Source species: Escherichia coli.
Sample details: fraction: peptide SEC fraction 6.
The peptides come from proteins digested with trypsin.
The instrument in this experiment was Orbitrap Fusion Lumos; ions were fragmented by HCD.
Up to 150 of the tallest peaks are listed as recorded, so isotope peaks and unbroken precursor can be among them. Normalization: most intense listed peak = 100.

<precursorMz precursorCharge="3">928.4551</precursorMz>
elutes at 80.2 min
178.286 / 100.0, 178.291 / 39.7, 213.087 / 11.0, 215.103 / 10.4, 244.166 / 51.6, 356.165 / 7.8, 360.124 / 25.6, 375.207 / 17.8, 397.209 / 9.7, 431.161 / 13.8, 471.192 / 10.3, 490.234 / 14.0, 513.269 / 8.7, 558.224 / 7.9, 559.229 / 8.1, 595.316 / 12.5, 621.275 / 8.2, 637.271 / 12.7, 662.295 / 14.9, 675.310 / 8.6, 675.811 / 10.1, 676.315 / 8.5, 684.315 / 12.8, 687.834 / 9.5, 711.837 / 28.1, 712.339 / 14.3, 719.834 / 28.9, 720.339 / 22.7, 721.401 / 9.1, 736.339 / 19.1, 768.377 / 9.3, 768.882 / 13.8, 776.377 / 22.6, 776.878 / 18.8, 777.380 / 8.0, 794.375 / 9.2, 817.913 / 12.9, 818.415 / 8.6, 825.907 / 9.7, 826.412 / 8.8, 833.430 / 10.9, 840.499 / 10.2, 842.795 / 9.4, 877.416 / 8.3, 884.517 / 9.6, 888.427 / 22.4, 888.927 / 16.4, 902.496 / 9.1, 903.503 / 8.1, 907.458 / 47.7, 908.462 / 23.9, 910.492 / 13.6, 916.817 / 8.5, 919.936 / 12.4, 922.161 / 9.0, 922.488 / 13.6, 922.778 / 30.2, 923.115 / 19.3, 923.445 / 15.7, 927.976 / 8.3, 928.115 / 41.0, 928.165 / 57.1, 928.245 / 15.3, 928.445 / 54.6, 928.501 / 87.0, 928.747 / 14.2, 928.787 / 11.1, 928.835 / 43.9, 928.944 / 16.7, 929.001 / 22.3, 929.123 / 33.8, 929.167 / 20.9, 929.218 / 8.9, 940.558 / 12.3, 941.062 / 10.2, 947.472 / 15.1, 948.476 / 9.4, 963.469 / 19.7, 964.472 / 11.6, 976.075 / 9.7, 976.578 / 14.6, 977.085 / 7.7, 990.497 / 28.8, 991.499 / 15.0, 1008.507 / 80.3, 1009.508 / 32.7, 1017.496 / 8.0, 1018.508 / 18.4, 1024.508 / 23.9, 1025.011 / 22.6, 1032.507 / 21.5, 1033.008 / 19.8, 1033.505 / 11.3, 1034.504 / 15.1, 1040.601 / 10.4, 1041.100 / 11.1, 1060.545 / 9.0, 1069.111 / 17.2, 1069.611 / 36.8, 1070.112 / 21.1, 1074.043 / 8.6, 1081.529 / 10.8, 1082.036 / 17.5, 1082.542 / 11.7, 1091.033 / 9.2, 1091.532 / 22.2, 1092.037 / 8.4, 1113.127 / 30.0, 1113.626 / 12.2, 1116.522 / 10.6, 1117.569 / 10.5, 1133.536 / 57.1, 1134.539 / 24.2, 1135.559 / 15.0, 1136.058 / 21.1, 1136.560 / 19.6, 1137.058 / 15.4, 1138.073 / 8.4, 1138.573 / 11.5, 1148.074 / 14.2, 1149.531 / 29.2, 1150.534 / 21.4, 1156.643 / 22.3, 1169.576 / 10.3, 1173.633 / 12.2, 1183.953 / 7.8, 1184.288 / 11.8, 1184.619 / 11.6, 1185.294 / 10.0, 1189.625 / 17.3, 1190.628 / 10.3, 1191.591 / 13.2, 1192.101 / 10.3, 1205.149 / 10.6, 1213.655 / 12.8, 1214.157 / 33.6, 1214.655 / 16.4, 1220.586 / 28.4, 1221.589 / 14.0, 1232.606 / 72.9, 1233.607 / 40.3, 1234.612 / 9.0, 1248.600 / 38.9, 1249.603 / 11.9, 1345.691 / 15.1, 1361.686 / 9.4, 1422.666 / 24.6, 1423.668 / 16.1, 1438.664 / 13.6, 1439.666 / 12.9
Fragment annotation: y(2) at 244.166; y(3) at 375.207; y(4) at 490.234; y(5) at 621.275; y(7) at 833.430; y(8) at 947.472; y(9) at 1018.508; y(10) at 1133.536; y(11) at 1232.606; y(12) at 1345.691; y(16)^2 at 888.427; b(7) at 794.375; b(8) at 907.458; b(9) at 1008.507; b(11) at 1220.586; b(13) at 1438.664; b(9)-H2O at 990.497; p-NH3^3 at 922.778; int PDM[Oxidation] at 360.124; int PLAD at 397.209; int PDM[Oxidation]A at 431.161; y(16)^2 M+1 at 888.927; b(8) M+1 at 908.462; p-NH3^3 M+1 at 923.115; p-NH3^3 M+2 at 923.445; y(8) M+1 at 948.476; b(9)-H2O M+1 at 991.499; b(9) M+1 at 1009.508; y(10) M+1 at 1134.539; b(11) M+1 at 1221.589; y(11) M+1 at 1233.607; y(11) M+2 at 1234.612; b(13) M+1 at 1439.666
Candidate: YPLADYALTPDM[Oxidation]AIVDANLVMDMPK (prob. 75%); alternatively YPLADYALTPDMAIVDANLVM[Oxidation]DMPK (prob. 25%)
The doubt is over which residue is modified.
Source protein: Bifunctional aldehyde-alcohol dehydrogenase AdhE (adhE, P0A9Q8)